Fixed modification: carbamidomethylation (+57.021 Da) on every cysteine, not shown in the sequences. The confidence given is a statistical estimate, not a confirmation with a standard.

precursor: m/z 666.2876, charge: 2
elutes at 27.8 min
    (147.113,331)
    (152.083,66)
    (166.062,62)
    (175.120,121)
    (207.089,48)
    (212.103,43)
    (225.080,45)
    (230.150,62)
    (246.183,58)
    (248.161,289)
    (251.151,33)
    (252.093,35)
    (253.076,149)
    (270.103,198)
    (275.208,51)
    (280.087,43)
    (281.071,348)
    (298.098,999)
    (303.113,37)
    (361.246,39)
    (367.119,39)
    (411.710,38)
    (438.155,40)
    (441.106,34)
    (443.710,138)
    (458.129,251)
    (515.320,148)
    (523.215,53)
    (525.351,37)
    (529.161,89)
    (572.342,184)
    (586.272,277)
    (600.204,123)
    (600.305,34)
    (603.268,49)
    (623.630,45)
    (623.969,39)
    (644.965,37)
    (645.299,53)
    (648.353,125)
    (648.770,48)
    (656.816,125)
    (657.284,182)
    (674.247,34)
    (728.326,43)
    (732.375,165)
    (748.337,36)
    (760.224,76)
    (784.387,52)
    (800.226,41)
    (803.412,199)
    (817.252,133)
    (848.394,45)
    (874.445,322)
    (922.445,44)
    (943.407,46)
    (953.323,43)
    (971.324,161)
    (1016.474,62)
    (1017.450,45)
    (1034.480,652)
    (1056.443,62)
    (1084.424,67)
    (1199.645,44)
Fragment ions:
  147.113 y1
  212.103 internal-GPG
  230.150 y2-H2O
  248.161 y2
  270.103 a2
  280.087 b2-H2O
  298.098 b2
  303.113 internal-CAA
  361.246 y3
  458.129 b3
  515.320 y5
  529.161 b4
  572.342 y6
  586.272 y11++
  600.204 b5
  657.284 parent-H2O++
  732.375 y7
  803.412 y8
  817.252 b7
  874.445 y9
  953.323 b9-H2O
  971.324 b9
  1016.474 y10-H2O
  1017.450 y10-NH3
  1034.480 y10
  1084.424 b10
Peptide call: CHCAACGPGLTK [0.99]
Mods: only the fixed ones
Chemical formula: C52H86N18O17S3
Precursor error: +2.0 ppm
Share of listed intensity explained: 68%
Backbone bonds with an ion: 10 of 11
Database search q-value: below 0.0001
Protein: Hemocytin (P98092)
Position in protein: 3070-3081
Precursor neutral mass: 1330.561 Da
Stretches of unproven order: P8-G9

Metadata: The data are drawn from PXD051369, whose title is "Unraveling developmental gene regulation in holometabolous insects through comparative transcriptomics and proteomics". Taxonomy: Bombyx mori. The sample: material: whole animal; time: pupa, day 3 post-pupation; stage: pupa. The digest was prepared with trypsin. The mass spectrometer used was Orbitrap Exploris 480, with HCD as the fragmentation method.